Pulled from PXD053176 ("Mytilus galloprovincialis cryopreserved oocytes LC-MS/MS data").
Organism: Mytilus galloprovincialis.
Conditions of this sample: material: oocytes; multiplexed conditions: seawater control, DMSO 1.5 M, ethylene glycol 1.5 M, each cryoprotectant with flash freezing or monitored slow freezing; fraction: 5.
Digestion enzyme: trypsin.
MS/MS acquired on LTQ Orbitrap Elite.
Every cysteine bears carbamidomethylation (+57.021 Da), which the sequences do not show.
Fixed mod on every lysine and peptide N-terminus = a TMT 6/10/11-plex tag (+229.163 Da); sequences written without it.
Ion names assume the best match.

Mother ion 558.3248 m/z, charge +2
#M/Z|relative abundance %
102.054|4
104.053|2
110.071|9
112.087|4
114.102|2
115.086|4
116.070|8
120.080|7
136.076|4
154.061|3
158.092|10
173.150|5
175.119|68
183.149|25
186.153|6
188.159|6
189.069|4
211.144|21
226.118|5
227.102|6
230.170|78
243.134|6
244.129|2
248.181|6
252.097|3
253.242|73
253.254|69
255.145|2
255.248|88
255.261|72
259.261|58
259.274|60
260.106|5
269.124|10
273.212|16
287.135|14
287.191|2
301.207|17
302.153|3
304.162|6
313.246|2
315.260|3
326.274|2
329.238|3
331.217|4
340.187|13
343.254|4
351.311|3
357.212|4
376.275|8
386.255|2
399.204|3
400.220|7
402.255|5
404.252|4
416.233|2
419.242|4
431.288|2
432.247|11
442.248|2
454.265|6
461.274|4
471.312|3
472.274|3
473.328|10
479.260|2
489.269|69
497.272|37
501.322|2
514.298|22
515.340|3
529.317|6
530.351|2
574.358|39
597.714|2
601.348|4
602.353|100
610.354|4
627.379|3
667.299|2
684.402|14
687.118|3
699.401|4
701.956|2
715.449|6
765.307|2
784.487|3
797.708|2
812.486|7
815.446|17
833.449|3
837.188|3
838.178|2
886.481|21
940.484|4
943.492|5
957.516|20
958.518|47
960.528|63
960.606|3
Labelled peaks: 602.35 (b4), 230.17 (intact tag), 489.27 (b3), 175.12 (y1), 574.36 (a4), 497.27 (y4-NH3), 514.30 (y4), 301.21 (b1), 815.45 (y7), 273.21 (a1), 684.40 (y6), 287.14 (y2-NH3), 340.19 (internal PLE), 432.25 (b2), 158.09 (y1-NH3), 812.49 (b6), 400.22 (y3-NH3), 304.16 (y2), 699.40 (b5), 112.09 (imm(R-NH3)), 461.27 (a3), 102.05 (imm(E)), 404.25 (a2), 610.35 (y5-NH3), 627.38 (y5), 399.20 (internal MGLP), 302.15 (internal MGL), 104.05 (imm(M))
Candidates:
#1 AMGLPLER | firm
Elemental formula: C46[13C]4H87N12[15N]O13S | Monoisotopic mass: 1114.6372 Da | Share of listed intensity explained: 40% | Bond coverage: 7 of 7 | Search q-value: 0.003 | From protein: Citrate synthase (MGAL_10B048303, A0A8B6C153) | Taxon: Mytilus galloprovincialis | Residues whose order the peaks leave open: none